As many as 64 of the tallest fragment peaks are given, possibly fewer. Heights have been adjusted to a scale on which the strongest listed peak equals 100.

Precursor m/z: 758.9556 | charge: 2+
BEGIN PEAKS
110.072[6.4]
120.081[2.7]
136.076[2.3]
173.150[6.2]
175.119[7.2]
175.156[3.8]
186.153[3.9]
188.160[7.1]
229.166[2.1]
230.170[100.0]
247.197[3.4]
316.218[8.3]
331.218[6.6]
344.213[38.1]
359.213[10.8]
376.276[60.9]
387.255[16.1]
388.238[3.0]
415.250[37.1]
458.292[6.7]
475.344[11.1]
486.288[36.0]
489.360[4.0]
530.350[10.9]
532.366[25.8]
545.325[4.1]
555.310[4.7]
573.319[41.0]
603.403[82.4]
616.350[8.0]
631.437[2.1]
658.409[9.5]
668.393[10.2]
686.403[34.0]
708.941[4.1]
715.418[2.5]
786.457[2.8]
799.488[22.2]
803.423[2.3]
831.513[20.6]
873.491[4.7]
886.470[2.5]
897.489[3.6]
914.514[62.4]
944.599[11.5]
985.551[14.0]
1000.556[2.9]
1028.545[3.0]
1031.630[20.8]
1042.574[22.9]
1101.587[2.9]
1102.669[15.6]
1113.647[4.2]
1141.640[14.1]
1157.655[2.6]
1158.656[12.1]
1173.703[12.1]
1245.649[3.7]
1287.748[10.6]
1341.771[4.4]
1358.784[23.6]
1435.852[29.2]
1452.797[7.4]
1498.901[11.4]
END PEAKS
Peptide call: [+229.1629]-NAASLLDAGVK[+229.1629]
Match confidence: 99%
Chemical formula: C61[13C]8H119N15[15N]2O20 | Error: -3.9 ppm | Intensity explained: 77% | From protein: Cardiolipin synthase (cls, P63800) | Residues: 392-402 | Protein's organism: Staphylococcus aureus | Precursor neutral mass: 1515.897 Da | Order taken from the database: none
Peak annotations: {"230.17": "whole tag", "603.40": "y4+", "914.51": "b7+", "376.28": "y1+", "573.32": "b4+", "344.21": "b1+", "415.25": "b2+", "486.29": "b3+", "686.40": "b5+", "532.37": "y3+", "1042.57": "b9+", "799.49": "b6+", "1031.63": "y8+", "831.51": "y6+", "387.26": "a2+", "1102.67": "y9+", "1141.64": "b10+", "985.55": "b8+", "1173.70": "y10+", "944.60": "y7+", "475.34": "y2+", "668.39": "b5-H2O+", "658.41": "a5+", "316.22": "a1+", "458.29": "a3+", "555.31": "b4-H2O+", "1113.65": "a10+", "545.33": "a4+", "897.49": "b7-NH3+"}

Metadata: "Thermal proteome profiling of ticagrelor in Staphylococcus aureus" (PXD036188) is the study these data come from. Taxon: Staphylococcus aureus. The sample: tmt mix: ticagrelor doses and temperatures (2D thermal proteome profiling). Proteins were subjected to digestion with trypsin. The peptides were measured on Q Exactive.